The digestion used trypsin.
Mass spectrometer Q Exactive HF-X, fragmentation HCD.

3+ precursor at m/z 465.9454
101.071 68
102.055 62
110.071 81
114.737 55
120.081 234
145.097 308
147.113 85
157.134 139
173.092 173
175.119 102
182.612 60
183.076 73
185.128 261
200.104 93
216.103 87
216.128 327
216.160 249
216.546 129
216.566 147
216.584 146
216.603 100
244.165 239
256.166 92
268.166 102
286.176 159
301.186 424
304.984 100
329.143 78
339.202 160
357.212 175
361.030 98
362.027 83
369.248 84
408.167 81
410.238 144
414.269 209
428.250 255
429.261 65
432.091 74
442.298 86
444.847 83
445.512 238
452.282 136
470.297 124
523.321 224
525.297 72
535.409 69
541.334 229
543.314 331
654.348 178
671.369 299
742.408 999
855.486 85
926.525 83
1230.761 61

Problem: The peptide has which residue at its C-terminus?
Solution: K = lysine.

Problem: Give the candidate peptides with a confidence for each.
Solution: TALALAIAQELGPK
Estimated probability: 0.99

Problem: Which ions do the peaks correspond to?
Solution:
101.071 → Q immonium
102.055 → E immonium
145.097 → a_2
147.113 → y_1
157.134 → internal AL-CO
173.092 → b_2
185.128 → internal AL
200.104 → internal AQ
244.165 → y_2
256.166 → internal ALA
268.166 → b_3-H2O
286.176 → b_3
301.186 → y_3
329.143 → internal AQE
339.202 → b_4-H2O
357.212 → b_4
369.248 → internal ALAL
414.269 → y_4
428.250 → y_8++
452.282 → b_5-H2O
470.297 → b_5
523.321 → b_6-H2O
525.297 → y_5-H2O
541.334 → b_6
543.314 → y_5
654.348 → y_6-NH3
671.369 → y_6
742.408 → y_7
855.486 → y_8
926.525 → y_9

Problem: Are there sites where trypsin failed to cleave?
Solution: Zero missed sites.

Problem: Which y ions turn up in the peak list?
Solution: y1, y2, y3, y4, y5, y6, y7, y8 and y9.

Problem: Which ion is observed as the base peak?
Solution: The ion y_7 accounts for m/z 742.408: the last 7 residues (AQELGPK), charge 1+.

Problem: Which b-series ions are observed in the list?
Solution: b2, b3, b4, b5 and b6.